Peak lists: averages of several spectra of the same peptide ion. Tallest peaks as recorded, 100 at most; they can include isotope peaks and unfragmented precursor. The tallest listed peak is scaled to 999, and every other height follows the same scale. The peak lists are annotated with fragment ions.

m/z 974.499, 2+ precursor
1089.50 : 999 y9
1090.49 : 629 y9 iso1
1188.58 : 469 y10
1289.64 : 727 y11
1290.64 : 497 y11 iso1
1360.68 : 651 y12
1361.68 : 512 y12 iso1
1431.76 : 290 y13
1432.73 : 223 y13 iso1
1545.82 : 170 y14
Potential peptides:
#1 TVTTNAATVSEYVSYLTK (0.90)
Monoisotopic mass: 1946.9837 Da | Cleavages seen: 6 of 17 | Order taken from the database: T1-T4, S10-K18

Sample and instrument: The sample was taken from Zea mays. Fragmented using HCD. Expect fragment mass errors of up to 0.5 m/z.